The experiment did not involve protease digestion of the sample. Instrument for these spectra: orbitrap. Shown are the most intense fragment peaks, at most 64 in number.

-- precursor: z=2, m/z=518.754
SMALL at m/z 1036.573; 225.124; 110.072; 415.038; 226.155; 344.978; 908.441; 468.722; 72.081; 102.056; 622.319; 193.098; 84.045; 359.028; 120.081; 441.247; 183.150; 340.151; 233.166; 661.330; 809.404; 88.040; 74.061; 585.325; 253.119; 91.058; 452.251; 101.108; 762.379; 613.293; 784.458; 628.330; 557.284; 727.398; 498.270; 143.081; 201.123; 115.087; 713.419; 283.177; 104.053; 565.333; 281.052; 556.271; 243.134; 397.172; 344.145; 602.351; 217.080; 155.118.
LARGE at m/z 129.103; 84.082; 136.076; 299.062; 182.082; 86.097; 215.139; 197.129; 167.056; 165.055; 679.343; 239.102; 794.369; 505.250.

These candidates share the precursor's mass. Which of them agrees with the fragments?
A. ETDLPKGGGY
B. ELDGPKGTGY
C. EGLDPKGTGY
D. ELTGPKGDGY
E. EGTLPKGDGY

B
Looking at matched b and y ions, we get 3 for A, 8 for B, 5 for C, 4 for D and 2 for E.

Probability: 99%
Assigned peaks: {"182.082": "y1", "239.102": "y2", "340.151": "y3", "397.172": "y4", "622.319": "y6", "679.343": "y7", "794.369": "y8", "243.134": "b2", "661.330": "y7-18", "225.124": "b2-18", "102.056": "a1", "215.139": "a2", "283.177": "internal-GPK", "441.247": "internal-PKGTG", "74.061": "imm(T)", "84.045": "imm(E-18)", "84.082": "imm(K-17)", "86.097": "imm(L/I)", "88.040": "imm(D)", "101.108": "imm(K)", "136.076": "imm(Y)"}
Likely also present: KVDELKAAY, charge 2, m/z 518.79; its peaks: y2 253.119, y4 452.251, y5 565.333, b5 585.325, b6 713.419, b7 784.458, y7 809.404